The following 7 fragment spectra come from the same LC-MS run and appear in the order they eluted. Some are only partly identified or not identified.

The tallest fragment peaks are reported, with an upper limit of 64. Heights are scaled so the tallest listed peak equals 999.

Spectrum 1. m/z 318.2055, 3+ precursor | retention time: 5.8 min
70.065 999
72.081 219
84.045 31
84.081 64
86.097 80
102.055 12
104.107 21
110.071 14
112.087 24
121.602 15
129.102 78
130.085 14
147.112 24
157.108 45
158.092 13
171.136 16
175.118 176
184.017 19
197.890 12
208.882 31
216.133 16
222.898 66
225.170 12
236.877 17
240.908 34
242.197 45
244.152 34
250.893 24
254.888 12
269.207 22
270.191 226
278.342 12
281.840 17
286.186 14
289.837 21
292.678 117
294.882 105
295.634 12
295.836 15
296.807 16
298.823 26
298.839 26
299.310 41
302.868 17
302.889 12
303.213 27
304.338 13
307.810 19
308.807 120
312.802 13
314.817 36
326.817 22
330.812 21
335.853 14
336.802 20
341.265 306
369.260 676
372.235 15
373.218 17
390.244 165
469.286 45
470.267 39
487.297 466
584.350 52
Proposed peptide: RLVPPSKR [99%]
Modifications: none; Chemical formula: C42H77N15O10; Calculated mass: 951.5978 Da; Matched intensity: 78%; Backbone bonds with an ion: 6 of 7; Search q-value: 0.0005; Taxon: Mus musculus
Fragment annotation: 175.118 = y1 | 303.213 = y2 | 390.244 = y3 | 487.297 = y4 | 244.152 = y4 2+ | 584.350 = y5 | 292.678 = y5 2+ | 270.191 = b2 | 369.260 = b3 | 157.108 = y1-H2O | 158.092 = y1-NH3 | 286.186 = y2-NH3 | 372.235 = y3-H2O | 373.218 = y3-NH3 | 469.286 = y4-H2O | 470.267 = y4-NH3 | 242.197 = a2 | 341.265 = a3 | 216.133 = int SK | 70.065 = immonium P | 72.081 = immonium V | 84.081 = immonium K-NH3 | 86.097 = immonium L/I | 112.087 = immonium R-NH3

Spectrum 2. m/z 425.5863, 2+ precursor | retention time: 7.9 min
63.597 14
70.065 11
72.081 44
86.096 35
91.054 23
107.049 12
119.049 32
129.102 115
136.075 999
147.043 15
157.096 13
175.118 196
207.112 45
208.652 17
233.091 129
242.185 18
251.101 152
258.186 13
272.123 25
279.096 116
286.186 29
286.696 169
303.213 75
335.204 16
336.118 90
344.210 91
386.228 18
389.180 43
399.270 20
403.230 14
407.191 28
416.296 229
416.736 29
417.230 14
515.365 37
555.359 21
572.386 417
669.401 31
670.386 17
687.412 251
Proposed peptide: none found
Part of the spectrum fits: YDGVIKR (2+, m/z 425.74): 175.118 = y1 | 279.096 = b2 | 303.213 = y2 | 336.118 = b3 | 416.296 = y3 | 515.365 = y4 | 572.386 = y5 | 687.412 = y6

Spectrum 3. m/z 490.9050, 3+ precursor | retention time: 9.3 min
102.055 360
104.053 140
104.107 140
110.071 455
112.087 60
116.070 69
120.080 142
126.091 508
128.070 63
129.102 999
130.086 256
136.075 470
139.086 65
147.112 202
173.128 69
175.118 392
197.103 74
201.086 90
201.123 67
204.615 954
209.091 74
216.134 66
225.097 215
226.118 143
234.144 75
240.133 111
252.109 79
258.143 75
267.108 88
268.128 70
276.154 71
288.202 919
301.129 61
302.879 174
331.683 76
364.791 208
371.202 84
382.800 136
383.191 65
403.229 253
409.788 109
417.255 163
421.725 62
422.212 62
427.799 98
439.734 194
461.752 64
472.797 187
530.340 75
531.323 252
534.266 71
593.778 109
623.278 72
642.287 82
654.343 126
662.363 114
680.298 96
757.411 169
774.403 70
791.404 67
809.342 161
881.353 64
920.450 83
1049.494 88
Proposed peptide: K(ac)NHEEEMKDLR [90%] or (ac)-KNHEEEMKDLR [10%]
Localization is not certain.
Modifications: acetylation on K1; Chemical formula: C60H99N19O22S; Calculated mass: 1469.6933 Da; Matched intensity: 39%; Backbone bonds with an ion: 9 of 10; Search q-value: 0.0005; Taxon: Homo sapiens
Fragment annotation, taking the likeliest candidate: 175.118 = y1 | 288.202 = y2 | 403.229 = y3 | 531.323 = y4 | 662.363 = y5 | 331.683 = y5 2+ | 791.404 = y6 | 920.450 = y7 | 1049.494 = y8 | 593.778 = y9 2+ | 422.212 = b3 | 680.298 = b5 | 809.342 = b6 | 642.287 = y10-NH3 2+ | 268.128 = b2-NH3 | 102.055 = immonium E | 104.053 = immonium M | 110.071 = immonium H | 112.087 = immonium R-NH3 | 126.091 = immonium K(ac)-NH3

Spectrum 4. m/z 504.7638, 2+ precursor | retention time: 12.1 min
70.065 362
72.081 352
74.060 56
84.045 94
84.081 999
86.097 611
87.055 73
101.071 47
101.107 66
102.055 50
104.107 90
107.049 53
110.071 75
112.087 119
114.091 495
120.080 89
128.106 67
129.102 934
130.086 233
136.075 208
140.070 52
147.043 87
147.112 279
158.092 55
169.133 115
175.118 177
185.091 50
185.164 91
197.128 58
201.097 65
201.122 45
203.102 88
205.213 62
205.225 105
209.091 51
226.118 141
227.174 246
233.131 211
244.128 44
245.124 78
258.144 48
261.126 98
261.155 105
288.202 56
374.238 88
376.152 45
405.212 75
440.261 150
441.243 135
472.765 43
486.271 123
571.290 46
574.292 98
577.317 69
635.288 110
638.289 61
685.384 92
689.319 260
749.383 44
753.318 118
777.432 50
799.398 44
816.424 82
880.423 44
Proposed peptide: KMM(ox)LDLNK [95%]
Modifications: oxidation on M3; Chemical formula: C42H77N11O13S2; Calculated mass: 1007.5144 Da; Matched intensity: 42%; Backbone bonds with an ion: 5 of 7; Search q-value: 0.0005; Taxon: Mus musculus
Fragment annotation: 147.112 = y1 | 261.155 = y2 | 374.238 = y3 | 749.383 = y6 | 880.423 = y7 | 635.288 = b5 | 129.102 = y1-H2O | 130.086 = y1-NH3 | 244.128 = y2-NH3 | 685.384 = y6-CH4SO | 816.424 = y7-CH4SO | 571.290 = b5-CH4SO | 101.107 = a1 | 472.765 = prec-CH4SO 2+ | 84.081 = immonium K-NH3 | 86.097 = immonium L/I | 87.055 = immonium N

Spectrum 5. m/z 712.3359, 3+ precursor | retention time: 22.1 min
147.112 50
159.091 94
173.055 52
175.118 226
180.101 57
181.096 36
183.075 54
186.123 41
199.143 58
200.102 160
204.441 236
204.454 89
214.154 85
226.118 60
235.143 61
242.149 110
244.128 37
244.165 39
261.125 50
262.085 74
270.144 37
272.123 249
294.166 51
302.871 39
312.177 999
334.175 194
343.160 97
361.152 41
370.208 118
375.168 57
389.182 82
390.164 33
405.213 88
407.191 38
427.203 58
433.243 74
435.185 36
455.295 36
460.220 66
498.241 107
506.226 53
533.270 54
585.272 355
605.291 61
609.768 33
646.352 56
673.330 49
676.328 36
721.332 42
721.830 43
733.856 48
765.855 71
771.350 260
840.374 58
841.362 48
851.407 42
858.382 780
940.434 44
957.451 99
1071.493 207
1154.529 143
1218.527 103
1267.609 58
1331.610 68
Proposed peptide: GDVYK(ac)AQIM(ox)NVSWSADHR [99%]
Modifications: acetylation on K5 and oxidation on M9; Chemical formula: C92H139N27O30S; Calculated mass: 2133.9902 Da; Matched intensity: 82%; Backbone bonds with an ion: 16 of 17; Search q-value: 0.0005; Taxon: Mus musculus
Fragment annotation: 175.118 = y1 | 312.177 = y2 | 427.203 = y3 | 498.241 = y4 | 585.272 = y5 | 771.350 = y6 | 858.382 = y7 | 957.451 = y8 | 1071.493 = y9 | 1218.527 = y10 | 609.768 = y10 2+ | 1331.610 = y11 | 765.855 = y13 2+ | 173.055 = b2 | 272.123 = b3 | 435.185 = b4 | 605.291 = b5 | 676.328 = b6 | 294.166 = y2-H2O | 840.374 = y7-H2O | 841.362 = y7-NH3 | 1154.529 = y10-CH4SO | 1267.609 = y11-CH4SO | 721.332 = y12-H2O 2+ | 721.830 = y12-NH3 2+ | 733.856 = y13-CH4SO 2+ | 244.128 = a3 | 407.191 = a4 | 200.102 = int AQ | 214.154 = int K(ac)A-CO | 242.149 = int K(ac)A | 261.125 = int IM(ox) | 262.085 = int M(ox)N | 334.175 = int YK(ac) | 361.152 = int M(ox)NV | 370.208 = int K(ac)AQ | 375.168 = int IM(ox)N | 389.182 = int QIM(ox) | 405.213 = int YK(ac)A | 433.243 = int VYK(ac) | 460.220 = int AQIM(ox) | 533.270 = int YK(ac)AQ | 159.091 = immonium W

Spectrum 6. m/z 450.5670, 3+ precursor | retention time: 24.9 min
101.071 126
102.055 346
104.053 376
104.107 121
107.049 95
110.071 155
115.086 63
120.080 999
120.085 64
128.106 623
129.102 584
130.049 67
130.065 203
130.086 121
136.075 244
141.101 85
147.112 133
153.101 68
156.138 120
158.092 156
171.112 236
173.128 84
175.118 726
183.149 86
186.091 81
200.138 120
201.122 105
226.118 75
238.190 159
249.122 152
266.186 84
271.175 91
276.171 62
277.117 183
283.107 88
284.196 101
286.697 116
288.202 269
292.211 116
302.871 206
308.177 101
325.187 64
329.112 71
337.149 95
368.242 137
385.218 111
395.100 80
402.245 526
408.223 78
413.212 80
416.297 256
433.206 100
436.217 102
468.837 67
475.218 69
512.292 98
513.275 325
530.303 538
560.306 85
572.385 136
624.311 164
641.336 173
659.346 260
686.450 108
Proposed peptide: IK(ac)FEMEQNLR [50%] or (ac)-IKFEMEQNLR [50%]
Localization is not certain.
Taxon: Homo sapiens
Fragment annotation, taking the likeliest candidate: 175.118 = y1 | 288.202 = y2 | 402.245 = y3 | 530.303 = y4 | 659.346 = y5 | 284.196 = b2 | 560.306 = b4 | 158.092 = y1-NH3 | 271.175 = y2-NH3 | 385.218 = y3-NH3 | 512.292 = y4-H2O | 513.275 = y4-NH3 | 641.336 = y5-H2O | 266.186 = b2-H2O | 249.122 = int FE-CO | 277.117 = int FE | 101.071 = immonium Q | 102.055 = immonium E | 104.053 = immonium M | 120.080 = immonium F

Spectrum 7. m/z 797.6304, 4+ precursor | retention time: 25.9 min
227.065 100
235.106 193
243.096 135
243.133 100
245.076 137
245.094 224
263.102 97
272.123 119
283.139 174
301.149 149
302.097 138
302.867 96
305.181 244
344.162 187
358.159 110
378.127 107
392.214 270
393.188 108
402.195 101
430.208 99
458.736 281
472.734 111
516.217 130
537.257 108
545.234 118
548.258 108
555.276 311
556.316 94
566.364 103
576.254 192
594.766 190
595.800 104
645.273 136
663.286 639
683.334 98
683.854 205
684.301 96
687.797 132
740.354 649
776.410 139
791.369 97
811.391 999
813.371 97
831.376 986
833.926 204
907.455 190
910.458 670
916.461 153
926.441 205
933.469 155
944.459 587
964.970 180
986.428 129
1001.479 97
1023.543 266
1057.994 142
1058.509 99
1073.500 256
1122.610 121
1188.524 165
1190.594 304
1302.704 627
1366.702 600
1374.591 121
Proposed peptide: FGSFHSPALEDADFDGKPM(ox)VLVAGQYSTGK [99%]
Modifications: oxidation on M19; Chemical formula: C143H211N35O46S; Calculated mass: 3186.4968 Da; Matched intensity: 84%; Backbone bonds with an ion: 20 of 29; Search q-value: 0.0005; Taxon: Mus musculus
Fragment annotation: 305.181 = y3 | 392.214 = y4 | 555.276 = y5 | 683.334 = y6 | 740.354 = y7 | 811.391 = y8 | 910.458 = y9 | 1023.543 = y10 | 1122.610 = y11 | 1366.702 = y13 | 683.854 = y13 2+ | 776.410 = y15 2+ | 833.926 = y16 2+ | 907.455 = y17 2+ | 964.970 = y18 2+ | 1057.994 = y20 2+ | 576.254 = b5 | 663.286 = b6 | 831.376 = b8 | 944.459 = b9 | 472.734 = b9 2+ | 1073.500 = b10 | 537.257 = b10 2+ | 1188.524 = b11 | 594.766 = b11 2+ | 1374.591 = b13 | 687.797 = b13 2+ | 1302.704 = y13-CH4SO | 645.273 = b6-H2O | 813.371 = b8-H2O | 926.441 = b9-H2O | 548.258 = a5 | 916.461 = a9 | 227.065 = int ED-H2O | 235.106 = int SF | 243.133 = int LE | 245.076 = int ED | 245.094 = int PM(ox) | 263.102 = int DF | 301.149 = int DGK | 302.097 = int DAD | 344.162 = int PM(ox)V | 358.159 = int LED | 378.127 = int DFD | 393.188 = int HSPA | 430.208 = int GKPM(ox) | 556.316 = int PM(ox)VLV

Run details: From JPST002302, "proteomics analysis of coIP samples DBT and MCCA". This one is from Mus musculus. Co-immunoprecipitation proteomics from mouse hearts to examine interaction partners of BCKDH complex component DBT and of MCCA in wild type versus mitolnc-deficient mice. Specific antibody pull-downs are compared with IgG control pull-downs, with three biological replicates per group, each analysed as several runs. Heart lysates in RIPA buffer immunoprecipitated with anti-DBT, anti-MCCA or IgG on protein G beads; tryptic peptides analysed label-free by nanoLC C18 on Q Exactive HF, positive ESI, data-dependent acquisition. Experimental condition: treatment: anti-DBT antibody pull-down. enzyme=trypsin. Fragment ions were generated by HCD.